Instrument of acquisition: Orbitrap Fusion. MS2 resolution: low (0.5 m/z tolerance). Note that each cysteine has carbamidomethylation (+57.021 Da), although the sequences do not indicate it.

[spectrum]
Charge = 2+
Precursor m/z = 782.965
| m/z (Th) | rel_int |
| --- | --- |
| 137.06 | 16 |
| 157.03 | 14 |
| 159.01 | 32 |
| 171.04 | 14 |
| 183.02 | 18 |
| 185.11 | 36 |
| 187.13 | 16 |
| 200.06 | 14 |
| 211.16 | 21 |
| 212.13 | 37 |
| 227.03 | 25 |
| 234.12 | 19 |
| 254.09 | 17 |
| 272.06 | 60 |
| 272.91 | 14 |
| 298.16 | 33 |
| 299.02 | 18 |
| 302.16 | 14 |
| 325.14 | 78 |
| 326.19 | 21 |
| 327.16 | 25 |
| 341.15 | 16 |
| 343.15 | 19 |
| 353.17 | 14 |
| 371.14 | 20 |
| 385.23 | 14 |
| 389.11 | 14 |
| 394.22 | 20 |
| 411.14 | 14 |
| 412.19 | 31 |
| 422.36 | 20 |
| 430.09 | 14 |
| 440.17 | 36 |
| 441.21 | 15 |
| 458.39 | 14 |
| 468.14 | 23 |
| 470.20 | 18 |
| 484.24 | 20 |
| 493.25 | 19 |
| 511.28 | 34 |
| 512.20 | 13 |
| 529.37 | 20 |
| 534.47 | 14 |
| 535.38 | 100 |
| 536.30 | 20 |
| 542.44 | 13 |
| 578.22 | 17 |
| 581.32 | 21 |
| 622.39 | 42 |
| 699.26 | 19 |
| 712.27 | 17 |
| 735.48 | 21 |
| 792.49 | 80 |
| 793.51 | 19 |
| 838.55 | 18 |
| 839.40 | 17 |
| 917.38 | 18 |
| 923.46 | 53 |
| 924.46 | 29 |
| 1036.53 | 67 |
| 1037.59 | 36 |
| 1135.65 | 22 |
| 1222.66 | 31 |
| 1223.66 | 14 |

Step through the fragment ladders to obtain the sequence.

The 2+ precursor ion, m/z 782.965, has neutral mass 1563.915 Da.

y ions, from the C-terminus, starting at water plus a proton (19.018):
y? 212.13: +193.11 = residues left unassigned
y? 325.14: +113.01 = L/I
y? 535.38: +210.24 = maybe L/I + P; order not shown
y? 622.39: +87.01 = S
y? 735.48: +113.09 = L/I
y? 792.49: +57.01 = G
y? 923.46: +130.97 = M
y? 1036.53: +113.07 = L/I
y? 1135.65: +99.12 = V
y? 1222.66: +87.01 = S
From the end of the y ladder to the whole peptide (MH+): 342.26 = maybe R + W; order not shown

b series, N-terminal residue first, counted from a proton (1.007):
b2 159.01: +158.00 = maybe A + S, or G + T; order not shown
b3 272.06: +113.05 = L/I
b4 343.15: +71.09 = A
b5 430.09: +86.94 = S
b6 529.37: +99.28 = V

Sequence with mass gaps: {158.00}LASVLMGLS{210.24}L{193.11}. Mass does not tell L from I, so L stands for either.

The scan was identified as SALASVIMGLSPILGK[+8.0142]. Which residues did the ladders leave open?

158.00 = SA (calculated 158.069)
210.24 = PI (calculated 210.137)
193.11 = GK[+8.0142] (calculated 193.131)
The peptide's calculated mass is 1563.915 Da.

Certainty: 0.99
Assignments: y1-H2O at 137.06, b2 at 159.01, y2 at 212.13, b3-H2O at 254.09, b3 at 272.06, y3 at 325.14, b4 at 343.15, b5-H2O at 412.19, b5 at 430.09, b6-H2O at 511.28, b6-H2O isotope at 512.20, b6 at 529.37, y5 at 535.38, y5 isotope at 536.30, y6 at 622.39, y7 at 735.48, y8 at 792.49, y8 isotope at 793.51, y9 at 923.46, y9 isotope at 924.46, y10 at 1036.53, y10 isotope at 1037.59, y11 at 1135.65, y12 at 1222.66, y12 isotope at 1223.66